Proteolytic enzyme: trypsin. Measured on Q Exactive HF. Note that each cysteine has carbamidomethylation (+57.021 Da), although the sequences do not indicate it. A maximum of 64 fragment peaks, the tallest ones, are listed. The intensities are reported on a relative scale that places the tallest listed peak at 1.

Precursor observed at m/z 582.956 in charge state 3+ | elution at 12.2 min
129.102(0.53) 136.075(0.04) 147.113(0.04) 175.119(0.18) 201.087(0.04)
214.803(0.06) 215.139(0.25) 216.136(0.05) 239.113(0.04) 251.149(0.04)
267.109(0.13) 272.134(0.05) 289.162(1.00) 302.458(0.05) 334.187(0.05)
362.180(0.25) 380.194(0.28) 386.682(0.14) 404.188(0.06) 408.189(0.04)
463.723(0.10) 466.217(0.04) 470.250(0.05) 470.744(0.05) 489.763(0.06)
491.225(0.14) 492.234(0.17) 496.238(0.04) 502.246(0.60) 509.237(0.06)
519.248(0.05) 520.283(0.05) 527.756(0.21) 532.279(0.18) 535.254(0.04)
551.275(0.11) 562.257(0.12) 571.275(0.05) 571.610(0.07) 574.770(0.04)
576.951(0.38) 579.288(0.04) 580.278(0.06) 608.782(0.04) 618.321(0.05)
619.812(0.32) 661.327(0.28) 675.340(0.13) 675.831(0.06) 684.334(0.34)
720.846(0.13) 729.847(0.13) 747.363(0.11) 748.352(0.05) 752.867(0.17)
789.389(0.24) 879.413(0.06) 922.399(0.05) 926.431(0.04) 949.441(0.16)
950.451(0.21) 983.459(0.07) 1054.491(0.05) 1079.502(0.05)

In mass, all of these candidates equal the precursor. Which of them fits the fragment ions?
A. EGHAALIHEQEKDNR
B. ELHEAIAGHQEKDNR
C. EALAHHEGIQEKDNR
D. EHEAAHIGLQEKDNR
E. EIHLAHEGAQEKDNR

B; ELHEAIAGHQEKDNR.

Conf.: secure, 99%
Ion assignments: y(1) at 175.119 | int(EA) at 201.087 | a(2) at 215.139 | int(HE-CO) at 239.113 | int(LH) at 251.149 | int(HE) at 267.109 | y(2)-NH3 at 272.134 | y(2) at 289.162 | b(3)-H2O at 362.180 | b(3) at 380.194 | y(6)-NH3++ at 386.682 | y(3) at 404.188 | y(7)++ at 463.723 | b(9)-H2O++ at 470.744 | b(4)-H2O at 491.225 | y(8)++ at 492.234 | y(13)+++ at 502.246 | b(4) at 509.237 | y(9)-NH3++ at 519.248 | y(9)++ at 527.756 | y(4) at 532.279 | b(10)-NH3++ at 535.254 | b(5)-H2O at 562.257 | precursor-H2O+++ at 576.951 | b(5) at 580.278 | y(11)++ at 619.812 | y(5) at 661.327 | b(6)-H2O at 675.340 | y(12)-NH3++ at 675.831 | y(12)++ at 684.334 | b(13)-H2O++ at 720.846 | b(13)++ at 729.847 | y(13)++ at 752.867 | y(6) at 789.389 | y(7) at 926.431 | y(8) at 983.459 | y(9) at 1054.491